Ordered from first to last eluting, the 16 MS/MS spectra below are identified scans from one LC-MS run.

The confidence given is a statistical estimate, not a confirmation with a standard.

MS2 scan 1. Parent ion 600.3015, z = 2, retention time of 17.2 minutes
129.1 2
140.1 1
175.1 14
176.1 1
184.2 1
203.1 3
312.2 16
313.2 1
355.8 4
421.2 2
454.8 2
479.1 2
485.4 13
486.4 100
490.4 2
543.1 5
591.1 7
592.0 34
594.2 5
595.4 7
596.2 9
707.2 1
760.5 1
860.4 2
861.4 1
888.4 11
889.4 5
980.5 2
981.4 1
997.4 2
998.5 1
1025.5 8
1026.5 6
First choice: AMASELREHR (confidence 0.90)
Modifications: none; Theoretical neutral mass: 1198.5877 Da; Matched intensity: 25%; From protein: PH and SEC7 domain-containing protein 1 (Psd, Q5DTT2); Organism: Mus musculus
Peak assignments:
129.1 2 ?
140.1 1 ?
175.1 14 y1 or a2
176.1 1 ?
184.2 1 ?
203.1 3 b2
312.2 16 y2
313.2 1 ?
355.8 4 y5^2+
421.2 2 ?
454.8 2 ?
479.1 2 ?
485.4 13 ?
486.4 100 ?
490.4 2 ?
543.1 5 ?
591.1 7 ?
592.0 34 ?
594.2 5 ?
595.4 7 ?
596.2 9 ?
707.2 1 ?
760.5 1 ?
860.4 2 a8
861.4 1 ?
888.4 11 b8
889.4 5 b8 isotope
980.5 2 ?
981.4 1 ?
997.4 2 ?
998.5 1 ?
1025.5 8 b9
1026.5 6 b9 isotope

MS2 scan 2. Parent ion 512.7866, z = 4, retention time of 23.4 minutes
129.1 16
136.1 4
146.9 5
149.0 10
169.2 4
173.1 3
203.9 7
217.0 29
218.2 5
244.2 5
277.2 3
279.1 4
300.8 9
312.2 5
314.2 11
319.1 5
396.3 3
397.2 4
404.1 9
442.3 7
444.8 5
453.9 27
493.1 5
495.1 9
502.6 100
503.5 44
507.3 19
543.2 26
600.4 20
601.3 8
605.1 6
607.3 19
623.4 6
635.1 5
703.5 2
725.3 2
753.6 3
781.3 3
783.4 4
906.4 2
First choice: KTPTDPRLQKPADPVAASR (confidence 0.90)
Modifications: none; Theoretical neutral mass: 2047.1174 Da; Matched intensity: 44%; From protein: Zinc finger CCCH domain-containing protein 4 (Zc3h4, Q6ZPZ3); Organism: Mus musculus
Peak assignments:
129.1 16 ?
136.1 4 ?
146.9 5 ?
149.0 10 ?
169.2 4 ?
173.1 3 ?
203.9 7 ?
217.0 29 ?
218.2 5 ?
244.2 5 y2-H2O
277.2 3 ?
279.1 4 ?
300.8 9 y6^2+
312.2 5 ?
314.2 11 ?
319.1 5 ?
396.3 3 ?
397.2 4 ?
404.1 9 y4
442.3 7 y9^2+
444.8 5 ?
453.9 27 ?
493.1 5 ?
495.1 9 ?
502.6 100 y14^3+
503.5 44 ?
507.3 19 ?
543.2 26 b5
600.4 20 y6
601.3 8 y6 isotope
605.1 6 ?
607.3 19 y17^3+
623.4 6 ?
635.1 5 ?
703.5 2 ?
725.3 2 ?
753.6 3 y14^2+
781.3 3 ?
783.4 4 ?
906.4 2 ?

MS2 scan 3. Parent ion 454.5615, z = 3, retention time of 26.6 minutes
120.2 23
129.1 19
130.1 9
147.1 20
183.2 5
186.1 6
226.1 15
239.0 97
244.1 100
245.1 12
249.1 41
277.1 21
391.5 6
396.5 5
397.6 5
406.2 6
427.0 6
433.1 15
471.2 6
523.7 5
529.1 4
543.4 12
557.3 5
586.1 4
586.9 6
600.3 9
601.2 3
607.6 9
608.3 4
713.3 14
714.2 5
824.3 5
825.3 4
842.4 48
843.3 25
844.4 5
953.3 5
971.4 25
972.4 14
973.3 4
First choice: FEELERAAGDPK (confidence 0.99)
Modifications: none; Theoretical neutral mass: 1360.6623 Da; Matched intensity: 52%; From protein: TBC1 domain family member 10B (Tbc1d10b, Q8BHL3); Organism: Mus musculus
Peak assignments:
120.2 23 ?
129.1 19 y1-H2O
130.1 9 ?
147.1 20 y1
183.2 5 ?
186.1 6 ?
226.1 15 y2-H2O
239.0 97 y7^3+
244.1 100 y2
245.1 12 ?
249.1 41 a2
277.1 21 b2
391.5 6 ?
396.5 5 ?
397.6 5 ?
406.2 6 b3
427.0 6 ?
433.1 15 ?
471.2 6 ?
523.7 5 ?
529.1 4 ?
543.4 12 y10^2+
557.3 5 ?
586.1 4 ?
586.9 6 ?
600.3 9 ?
601.2 3 ?
607.6 9 ?
608.3 4 ?
713.3 14 ?
714.2 5 ?
824.3 5 ?
825.3 4 ?
842.4 48 ?
843.3 25 ?
844.4 5 ?
953.3 5 ?
971.4 25 ?
972.4 14 ?
973.3 4 ?

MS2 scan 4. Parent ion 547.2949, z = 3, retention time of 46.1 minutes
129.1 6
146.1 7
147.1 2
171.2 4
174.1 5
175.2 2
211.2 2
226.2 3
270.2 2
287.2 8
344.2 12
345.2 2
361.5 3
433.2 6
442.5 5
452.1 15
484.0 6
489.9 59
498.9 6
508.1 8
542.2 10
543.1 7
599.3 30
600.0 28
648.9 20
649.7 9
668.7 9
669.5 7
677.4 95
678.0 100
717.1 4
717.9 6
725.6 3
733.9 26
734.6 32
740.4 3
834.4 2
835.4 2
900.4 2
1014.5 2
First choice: [Acetyl]-MIGVNSIHSSAGRLR (confidence 0.99)
Modifications: acetylation on the N-terminus; Theoretical neutral mass: 1638.8624 Da; Matched intensity: 14%; From protein: Isoform 2 of PH and SEC7 domain-containing protein 1 (Psd, Q5DTT2-2); Organism: Mus musculus
Peak assignments:
129.1 6 ?
146.1 7 a1
147.1 2 ?
171.2 4 ?
174.1 5 b1
175.2 2 ?
211.2 2 ?
226.2 3 ?
270.2 2 y2-H2O
287.2 8 b2
344.2 12 b3
345.2 2 ?
361.5 3 ?
433.2 6 ?
442.5 5 y8^2+
452.1 15 ?
484.0 6 ?
489.9 59 ?
498.9 6 y9^2+
508.1 8 ?
542.2 10 y10^2+
543.1 7 ?
599.3 30 ?
600.0 28 ?
648.9 20 y12^2+
649.7 9 ?
668.7 9 ?
669.5 7 ?
677.4 95 ?
678.0 100 ?
717.1 4 ?
717.9 6 ?
725.6 3 ?
733.9 26 ?
734.6 32 ?
740.4 3 b7-NH3
834.4 2 ?
835.4 2 ?
900.4 2 ?
1014.5 2 ?

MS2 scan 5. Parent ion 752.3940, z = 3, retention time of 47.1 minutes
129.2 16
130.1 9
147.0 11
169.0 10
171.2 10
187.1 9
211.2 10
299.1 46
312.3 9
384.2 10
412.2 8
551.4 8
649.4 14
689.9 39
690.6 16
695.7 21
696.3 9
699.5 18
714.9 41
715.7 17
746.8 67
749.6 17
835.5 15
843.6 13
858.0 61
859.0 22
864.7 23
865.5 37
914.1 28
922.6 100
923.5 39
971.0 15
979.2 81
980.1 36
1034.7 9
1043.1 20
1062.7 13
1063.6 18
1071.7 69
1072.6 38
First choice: IGQLEEQLEQEAKERAAANK (confidence 0.90)
Modifications: none; Theoretical neutral mass: 2254.1553 Da; Matched intensity: 54%; From protein: Myosin-10 (Myh10, Q61879); Organism: Mus musculus
Peak assignments:
129.2 16 y1-H2O
130.1 9 ?
147.0 11 y1
169.0 10 ?
171.2 10 b2
187.1 9 ?
211.2 10 ?
299.1 46 b3
312.3 9 ?
384.2 10 a4
412.2 8 b4
551.4 8 ?
649.4 14 b11^2+
689.9 39 ?
690.6 16 ?
695.7 21 ?
696.3 9 ?
699.5 18 ?
714.9 41 y19^3+
715.7 17 ?
746.8 67 precursor-H2O^3+
749.6 17 ?
835.5 15 ?
843.6 13 ?
858.0 61 y15^2+
859.0 22 ?
864.7 23 ?
865.5 37 ?
914.1 28 ?
922.6 100 y16^2+
923.5 39 ?
971.0 15 ?
979.2 81 y17^2+
980.1 36 ?
1034.7 9 ?
1043.1 20 y18^2+
1062.7 13 y19-H2O^2+
1063.6 18 ?
1071.7 69 y19^2+
1072.6 38 ?

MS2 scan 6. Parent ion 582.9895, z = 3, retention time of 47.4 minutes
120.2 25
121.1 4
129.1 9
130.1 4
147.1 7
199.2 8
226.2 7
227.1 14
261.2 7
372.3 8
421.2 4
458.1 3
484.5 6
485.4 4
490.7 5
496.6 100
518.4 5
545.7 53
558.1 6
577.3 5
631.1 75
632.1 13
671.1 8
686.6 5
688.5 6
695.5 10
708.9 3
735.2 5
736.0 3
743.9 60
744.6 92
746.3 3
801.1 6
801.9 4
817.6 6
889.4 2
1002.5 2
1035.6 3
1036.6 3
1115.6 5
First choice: [Acetyl]-AFPEPKPRAPELPQK (confidence 0.98)
Modifications: acetylation on the N-terminus; Theoretical neutral mass: 1745.9465 Da; Matched intensity: 67%; From protein: WD repeat domain-containing protein 83 (Wdr83, Q9DAJ4); Organism: Mus musculus
Peak assignments:
120.2 25 imm F
121.1 4 ?
129.1 9 y1-H2O
130.1 4 ?
147.1 7 y1
199.2 8 ?
226.2 7 ?
227.1 14 ?
261.2 7 b2
372.3 8 y3
421.2 4 y11^3+
458.1 3 ?
484.5 6 ?
485.4 4 ?
490.7 5 ?
496.6 100 y13^3+
518.4 5 y9^2+
545.7 53 y14^3+
558.1 6 ?
577.3 5 precursor-H2O^3+
631.1 75 y11^2+
632.1 13 ?
671.1 8 ?
686.6 5 y12-H2O^2+
688.5 6 b12^2+
695.5 10 y12^2+
708.9 3 ?
735.2 5 ?
736.0 3 ?
743.9 60 y13^2+
744.6 92 ?
746.3 3 ?
801.1 6 b14^2+
801.9 4 ?
817.6 6 y14^2+
889.4 2 ?
1002.5 2 ?
1035.6 3 y9
1036.6 3 ?
1115.6 5 b10-H2O

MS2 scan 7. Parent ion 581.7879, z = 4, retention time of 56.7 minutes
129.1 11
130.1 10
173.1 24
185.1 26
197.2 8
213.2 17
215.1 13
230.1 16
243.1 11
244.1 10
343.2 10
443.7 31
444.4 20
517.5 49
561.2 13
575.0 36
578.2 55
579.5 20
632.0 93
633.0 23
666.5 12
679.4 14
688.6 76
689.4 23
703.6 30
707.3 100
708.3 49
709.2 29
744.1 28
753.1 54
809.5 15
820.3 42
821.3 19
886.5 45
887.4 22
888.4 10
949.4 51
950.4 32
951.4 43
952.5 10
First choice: RYEEELEINDFPQTARWK (confidence 0.90)
Modifications: none; Theoretical neutral mass: 2323.1233 Da; Matched intensity: 67%; From protein: Probable ATP-dependent RNA helicase DDX46 (Ddx46, Q569Z5); Organism: Mus musculus
Peak assignments:
129.1 11 a1 or y1-H2O
130.1 10 ?
173.1 24 ?
185.1 26 ?
197.2 8 ?
213.2 17 ?
215.1 13 ?
230.1 16 ?
243.1 11 ?
244.1 10 ?
343.2 10 ?
443.7 31 y7^2+
444.4 20 ?
517.5 49 y8^2+
561.2 13 b4-NH3
575.0 36 y9^2+
578.2 55 b4
579.5 20 ?
632.0 93 y10^2+
633.0 23 ?
666.5 12 ?
679.4 14 y11-H2O^2+
688.6 76 y11^2+
689.4 23 ?
703.6 30 ?
707.3 100 b5
708.3 49 b5 isotope
709.2 29 ?
744.1 28 ?
753.1 54 y12^2+
809.5 15 y13^2+
820.3 42 b6
821.3 19 b6 isotope
886.5 45 y7
887.4 22 y7 isotope
888.4 10 ?
949.4 51 b7
950.4 32 b7 isotope
951.4 43 ?
952.5 10 ?

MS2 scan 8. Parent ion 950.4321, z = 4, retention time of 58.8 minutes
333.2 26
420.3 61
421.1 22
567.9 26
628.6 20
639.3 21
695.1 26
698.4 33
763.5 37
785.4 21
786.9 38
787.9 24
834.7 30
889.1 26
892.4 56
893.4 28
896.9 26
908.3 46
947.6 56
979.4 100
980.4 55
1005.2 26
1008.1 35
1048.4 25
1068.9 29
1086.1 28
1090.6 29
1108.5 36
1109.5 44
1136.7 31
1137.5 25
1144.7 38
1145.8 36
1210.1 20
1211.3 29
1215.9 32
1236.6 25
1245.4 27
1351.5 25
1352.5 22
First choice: SNGPTPELLASSPPDNKSPDEATAADQESEDDLSASR (confidence 0.90)
Modifications: none; Theoretical neutral mass: 3797.6988 Da; Matched intensity: 46%; From protein: FERM, ARHGEF and pleckstrin domain-containing protein 1 (Farp1, F8VPU2); Organism: Mus musculus
Peak assignments:
333.2 26 y3
420.3 61 y4
421.1 22 y4 isotope
567.9 26 ?
628.6 20 ?
639.3 21 ?
695.1 26 ?
698.4 33 ?
763.5 37 y7
785.4 21 ?
786.9 38 ?
787.9 24 ?
834.7 30 ?
889.1 26 ?
892.4 56 y8
893.4 28 y8 isotope
896.9 26 b18^2+
908.3 46 ?
947.6 56 ?
979.4 100 y9
980.4 55 y9 isotope
1005.2 26 ?
1008.1 35 ?
1048.4 25 ?
1068.9 29 ?
1086.1 28 ?
1090.6 29 y10-H2O
1108.5 36 y10
1109.5 44 ?
1136.7 31 ?
1137.5 25 ?
1144.7 38 b23-H2O^2+
1145.8 36 ?
1210.1 20 ?
1211.3 29 ?
1215.9 32 b25-H2O^2+
1236.6 25 y11
1245.4 27 ?
1351.5 25 y12
1352.5 22 y12 isotope

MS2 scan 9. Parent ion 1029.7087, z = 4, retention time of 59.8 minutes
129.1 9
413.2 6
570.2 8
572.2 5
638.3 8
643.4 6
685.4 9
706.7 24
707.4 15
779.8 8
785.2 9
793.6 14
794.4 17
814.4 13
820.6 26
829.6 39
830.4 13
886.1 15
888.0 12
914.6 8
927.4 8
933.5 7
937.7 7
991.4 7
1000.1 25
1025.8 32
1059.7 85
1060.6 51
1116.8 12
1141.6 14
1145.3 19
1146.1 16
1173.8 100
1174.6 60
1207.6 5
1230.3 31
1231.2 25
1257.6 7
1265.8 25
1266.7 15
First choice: VGAKGPQQDSDSDDGEALGGNPM[Oxidation]VAGFQDDVDIEDQTHGK (confidence 0.90)
Modifications: oxidation on M23; Theoretical neutral mass: 4114.7934 Da; Matched intensity: 61%; From protein: Rab-like protein 6 (Rabl6, Q5U3K5); Organism: Mus musculus
Peak assignments:
129.1 9 a2 or y1-H2O
413.2 6 b5
570.2 8 y5
572.2 5 ?
638.3 8 b7
643.4 6 b13^2+
685.4 9 y6
706.7 24 ?
707.4 15 ?
779.8 8 ?
785.2 9 ?
793.6 14 b16^2+
794.4 17 ?
814.4 13 y7
820.6 26 y23^3+ or b17-H2O^2+
829.6 39 b17^2+
830.4 13 ?
886.1 15 b18^2+
888.0 12 y16^2+
914.6 8 b19^2+
927.4 8 y8
933.5 7 ?
937.7 7 y17^2+
991.4 7 ?
1000.1 25 b21^2+
1025.8 32 ?
1059.7 85 y19^2+
1060.6 51 ?
1116.8 12 y20^2+
1141.6 14 y10
1145.3 19 y21^2+
1146.1 16 ?
1173.8 100 y22^2+
1174.6 60 ?
1207.6 5 ?
1230.3 31 y23^2+
1231.2 25 ?
1257.6 7 ?
1265.8 25 y24^2+
1266.7 15 ?

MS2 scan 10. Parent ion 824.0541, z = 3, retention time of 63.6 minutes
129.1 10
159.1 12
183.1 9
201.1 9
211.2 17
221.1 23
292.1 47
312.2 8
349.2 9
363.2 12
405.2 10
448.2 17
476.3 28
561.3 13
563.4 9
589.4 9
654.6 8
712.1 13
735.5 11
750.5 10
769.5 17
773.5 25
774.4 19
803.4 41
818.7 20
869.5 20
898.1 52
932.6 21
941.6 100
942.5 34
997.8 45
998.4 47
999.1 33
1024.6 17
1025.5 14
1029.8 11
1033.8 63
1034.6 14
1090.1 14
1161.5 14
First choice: GYALALSGTVDNFSDSGHSEISSR (confidence 0.99)
Modifications: none; Theoretical neutral mass: 2469.1408 Da; Matched intensity: 58%; From protein: Rap guanine nucleotide exchange factor 2 (Rapgef2, Q8CHG7); Organism: Mus musculus
Peak assignments:
129.1 10 ?
159.1 12 ?
183.1 9 ?
201.1 9 ?
211.2 17 ?
221.1 23 b2
292.1 47 b3
312.2 8 ?
349.2 9 y3
363.2 12 ?
405.2 10 b4
448.2 17 a5
476.3 28 b5
561.3 13 a6
563.4 9 ?
589.4 9 b6
654.6 8 y12^2+
712.1 13 y13^2+
735.5 11 ?
750.5 10 ?
769.5 17 y14^2+
773.5 25 ?
774.4 19 ?
803.4 41 ?
818.7 20 ?
869.5 20 y16^2+
898.1 52 y17^2+
932.6 21 ?
941.6 100 y18^2+
942.5 34 ?
997.8 45 ?
998.4 47 y19^2+
999.1 33 ?
1024.6 17 y20-H2O^2+
1025.5 14 ?
1029.8 11 ?
1033.8 63 y20^2+
1034.6 14 ?
1090.1 14 y21^2+
1161.5 14 y11

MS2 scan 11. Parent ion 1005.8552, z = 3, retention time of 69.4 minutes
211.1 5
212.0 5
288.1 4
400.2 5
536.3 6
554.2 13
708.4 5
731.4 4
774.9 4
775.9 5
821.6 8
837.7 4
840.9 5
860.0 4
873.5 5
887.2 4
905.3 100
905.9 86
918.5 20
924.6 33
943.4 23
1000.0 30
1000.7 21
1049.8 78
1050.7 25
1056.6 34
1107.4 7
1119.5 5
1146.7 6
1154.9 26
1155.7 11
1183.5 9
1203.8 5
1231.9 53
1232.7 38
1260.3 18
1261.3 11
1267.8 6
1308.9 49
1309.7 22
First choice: STGGPPGPGPLPGPQGLSSSSGSRELLGAELR (confidence 0.90)
Modifications: none; Theoretical neutral mass: 3014.5421 Da; Matched intensity: 61%; From protein: Arf-GAP with GTPase, ANK repeat and PH domain-containing protein 2 (Agap2, Q3UHD9); Organism: Mus musculus
Peak assignments:
211.1 5 ?
212.0 5 ?
288.1 4 y2
400.2 5 b5
536.3 6 b7-H2O
554.2 13 b7
708.4 5 b9
731.4 4 y14^2+
774.9 4 y15^2+
775.9 5 ?
821.6 8 b19^2+ or y25^3+
837.7 4 ?
840.9 5 ?
860.0 4 y17^2+
873.5 5 ?
887.2 4 ?
905.3 100 y28^3+
905.9 86 ?
918.5 20 b11
924.6 33 ?
943.4 23 y30^3+
1000.0 30 precursor-H2O^3+
1000.7 21 ?
1049.8 78 y21^2+
1050.7 25 ?
1056.6 34 y9
1107.4 7 ?
1119.5 5 ?
1146.7 6 ?
1154.9 26 y23^2+
1155.7 11 ?
1183.5 9 y24^2+
1203.8 5 ?
1231.9 53 y25^2+
1232.7 38 ?
1260.3 18 y26^2+
1261.3 11 ?
1267.8 6 ?
1308.9 49 y27^2+
1309.7 22 ?

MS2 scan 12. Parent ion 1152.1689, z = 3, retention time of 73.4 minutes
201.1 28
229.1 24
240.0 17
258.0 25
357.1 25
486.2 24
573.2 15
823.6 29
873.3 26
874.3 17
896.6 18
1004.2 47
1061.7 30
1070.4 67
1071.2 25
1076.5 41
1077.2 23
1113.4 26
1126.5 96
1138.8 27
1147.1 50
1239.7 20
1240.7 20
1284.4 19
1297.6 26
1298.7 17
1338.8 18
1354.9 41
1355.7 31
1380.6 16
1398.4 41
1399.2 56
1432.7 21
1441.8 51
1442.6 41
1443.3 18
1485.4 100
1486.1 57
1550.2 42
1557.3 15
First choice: VEQESSSDDNLEDFDVEEEDEEALIEQRR (confidence 0.90)
Modifications: none; Theoretical neutral mass: 3453.4816 Da; Matched intensity: 52%
Peak assignments:
201.1 28 a2
229.1 24 b2
240.0 17 ?
258.0 25 ?
357.1 25 b3
486.2 24 b4
573.2 15 b5
823.6 29 y13^2+
873.3 26 y14^2+
874.3 17 ?
896.6 18 b16-H2O^2+
1004.2 47 y16^2+
1061.7 30 y17^2+
1070.4 67 ?
1071.2 25 ?
1076.5 41 y27^3+
1077.2 23 ?
1113.4 26 ?
1126.5 96 y18^2+
1138.8 27 ?
1147.1 50 ?
1239.7 20 y20^2+
1240.7 20 y10-H2O
1284.4 19 ?
1297.6 26 ?
1298.7 17 ?
1338.8 18 ?
1354.9 41 y22^2+
1355.7 31 ?
1380.6 16 ?
1398.4 41 y23^2+
1399.2 56 ?
1432.7 21 y24-H2O^2+
1441.8 51 y24^2+
1442.6 41 ?
1443.3 18 ?
1485.4 100 y25^2+
1486.1 57 ?
1550.2 42 ?
1557.3 15 ?

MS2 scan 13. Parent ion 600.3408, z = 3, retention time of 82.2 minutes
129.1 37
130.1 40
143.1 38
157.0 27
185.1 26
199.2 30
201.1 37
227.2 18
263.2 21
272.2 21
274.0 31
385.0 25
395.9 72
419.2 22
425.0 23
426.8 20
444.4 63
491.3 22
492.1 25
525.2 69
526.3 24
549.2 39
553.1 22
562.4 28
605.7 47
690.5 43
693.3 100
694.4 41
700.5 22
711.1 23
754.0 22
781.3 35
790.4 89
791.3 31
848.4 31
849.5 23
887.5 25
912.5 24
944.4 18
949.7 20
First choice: LLAELDLSGPPPAPGVPR (confidence 0.90)
Modifications: none; Theoretical neutral mass: 1797.9989 Da; Matched intensity: 49%; From protein: GTP-binding protein REM 2 (Rem2, Q8VEL9); Organism: Mus musculus
Peak assignments:
129.1 37 ?
130.1 40 ?
143.1 38 ?
157.0 27 y1-H2O
185.1 26 ?
199.2 30 a2
201.1 37 ?
227.2 18 b2
263.2 21 y5^2+
272.2 21 y2
274.0 31 ?
385.0 25 ?
395.9 72 y8^2+
419.2 22 ?
425.0 23 ?
426.8 20 ?
444.4 63 y9^2+
491.3 22 ?
492.1 25 ?
525.2 69 y5
526.3 24 y5 isotope
549.2 39 ?
553.1 22 ?
562.4 28 ?
605.7 47 ?
690.5 43 ?
693.3 100 y7
694.4 41 y7 isotope
700.5 22 ?
711.1 23 ?
754.0 22 ?
781.3 35 ?
790.4 89 y8
791.3 31 y8 isotope
848.4 31 ?
849.5 23 ?
887.5 25 y9
912.5 24 b9
944.4 18 y10
949.7 20 ?

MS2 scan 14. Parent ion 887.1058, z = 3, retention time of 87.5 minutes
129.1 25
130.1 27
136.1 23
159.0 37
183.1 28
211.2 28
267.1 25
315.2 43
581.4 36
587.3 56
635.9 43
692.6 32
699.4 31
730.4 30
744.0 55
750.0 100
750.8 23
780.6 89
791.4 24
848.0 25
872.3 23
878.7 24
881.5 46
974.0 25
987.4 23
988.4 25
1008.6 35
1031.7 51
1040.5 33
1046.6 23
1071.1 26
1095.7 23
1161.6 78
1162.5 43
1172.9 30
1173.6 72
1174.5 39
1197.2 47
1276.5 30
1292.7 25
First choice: HEYFRETPLPIDPSMFPTWPAK (confidence 0.90)
Modifications: none; Theoretical neutral mass: 2658.2941 Da; Matched intensity: 61%; From protein: Cyclin-dependent kinase 11B (Cdk11b, P24788); Organism: Mus musculus
Peak assignments:
129.1 25 y1-H2O
130.1 27 y1-NH3
136.1 23 imm Y
159.0 37 imm W
183.1 28 ?
211.2 28 ?
267.1 25 b2
315.2 43 y3
581.4 36 y10^2+
587.3 56 b9^2+
635.9 43 b10^2+
692.6 32 b11^2+
699.4 31 y6
730.4 30 ?
744.0 55 y13^2+
750.0 100 b12^2+
750.8 23 ?
780.6 89 ?
791.4 24 y14-H2O^2+
848.0 25 ?
872.3 23 ?
878.7 24 ?
881.5 46 ?
974.0 25 ?
987.4 23 ?
988.4 25 ?
1008.6 35 ?
1031.7 51 ?
1040.5 33 ?
1046.6 23 ?
1071.1 26 b18-H2O^2+
1095.7 23 ?
1161.6 78 y10
1162.5 43 y10 isotope
1172.9 30 b19^2+
1173.6 72 b9
1174.5 39 b9 isotope
1197.2 47 y20^2+
1276.5 30 y11
1292.7 25 ?

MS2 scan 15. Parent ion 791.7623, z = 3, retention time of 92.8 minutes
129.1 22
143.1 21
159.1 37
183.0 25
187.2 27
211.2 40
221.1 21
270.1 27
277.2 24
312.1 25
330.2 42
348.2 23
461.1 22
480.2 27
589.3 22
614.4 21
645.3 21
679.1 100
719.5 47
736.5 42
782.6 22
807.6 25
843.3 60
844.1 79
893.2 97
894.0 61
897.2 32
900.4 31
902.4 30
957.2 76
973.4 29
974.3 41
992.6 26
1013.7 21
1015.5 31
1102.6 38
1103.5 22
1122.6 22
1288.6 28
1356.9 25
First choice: MSELQVTLDPVQLESSLLRSK (confidence 0.90)
Modifications: none; Theoretical neutral mass: 2372.2621 Da; Matched intensity: 42%; From protein: Microtubule-actin cross-linking factor 1, isoforms 1/2/3/4 (Macf1, Q9QXZ0); Organism: Mus musculus
Peak assignments:
129.1 22 y1-H2O
143.1 21 ?
159.1 37 ?
183.0 25 ?
187.2 27 ?
211.2 40 ?
221.1 21 ?
270.1 27 ?
277.2 24 ?
312.1 25 ?
330.2 42 b3-H2O
348.2 23 b3
461.1 22 b4
480.2 27 ?
589.3 22 b5
614.4 21 ?
645.3 21 ?
679.1 100 y12^2+
719.5 47 ?
736.5 42 y13^2+
782.6 22 ?
807.6 25 ?
843.3 60 y15^2+
844.1 79 ?
893.2 97 y16^2+
894.0 61 ?
897.2 32 ?
900.4 31 ?
902.4 30 b8
957.2 76 y17^2+
973.4 29 ?
974.3 41 ?
992.6 26 b18^2+
1013.7 21 y18^2+
1015.5 31 ?
1102.6 38 ?
1103.5 22 ?
1122.6 22 ?
1288.6 28 ?
1356.9 25 y12

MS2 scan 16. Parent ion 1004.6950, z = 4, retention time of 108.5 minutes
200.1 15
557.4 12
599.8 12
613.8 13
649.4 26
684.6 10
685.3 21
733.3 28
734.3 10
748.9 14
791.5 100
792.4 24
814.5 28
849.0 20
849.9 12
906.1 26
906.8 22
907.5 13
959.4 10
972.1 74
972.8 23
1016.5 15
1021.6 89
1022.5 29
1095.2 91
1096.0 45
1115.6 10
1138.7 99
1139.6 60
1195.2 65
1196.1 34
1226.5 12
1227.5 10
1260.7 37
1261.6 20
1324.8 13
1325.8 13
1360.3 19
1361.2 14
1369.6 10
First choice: QVSSESDPEGPIAAQMLSFVMDDPDFESDESDTQRR (confidence 0.90)
Modifications: none; Theoretical neutral mass: 4014.7371 Da; Matched intensity: 71%; From protein: Rab-like protein 6 (Rabl6, Q5U3K5); Organism: Mus musculus
Peak assignments:
200.1 15 a2
557.4 12 b11^2+
599.8 12 ?
613.8 13 b12^2+
649.4 26 b13^2+
684.6 10 ?
685.3 21 y11^2+ or b14^2+
733.3 28 b7
734.3 10 b7 isotope
748.9 14 b15^2+
791.5 100 y13^2+
792.4 24 ?
814.5 28 b16^2+
849.0 20 y14^2+
849.9 12 ?
906.1 26 ?
906.8 22 ?
907.5 13 y23^3+
959.4 10 b9
972.1 74 y16^2+
972.8 23 ?
1016.5 15 b10
1021.6 89 y17^2+
1022.5 29 ?
1095.2 91 y18^2+
1096.0 45 ?
1115.6 10 ?
1138.7 99 y19^2+
1139.6 60 ?
1195.2 65 y20^2+
1196.1 34 ?
1226.5 12 b12
1227.5 10 b12 isotope
1260.7 37 y21^2+
1261.6 20 ?
1324.8 13 y22^2+
1325.8 13 ?
1360.3 19 y23^2+
1361.2 14 ?
1369.6 10 y11

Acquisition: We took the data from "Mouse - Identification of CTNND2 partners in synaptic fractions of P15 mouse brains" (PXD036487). Derived from Mus musculus. The study seeks binding partners of the synaptic protein CTNND2 (delta-catenin) in developing synapses. Synaptic membrane fractions from postnatal day 15 mouse brains were immunoprecipitated with an anti-CTNND2 antibody or control rabbit IgG, and the bound proteins were identified by LC-MS/MS. Sample conditions: strain: Swiss; material: brain synaptic membrane fraction; time: postnatal day 15. The protease used was trypsin. Fragmentation by HCD; spectra measured on Orbitrap Fusion. Fragments were measured at unit resolution, so match them within 0.5 m/z.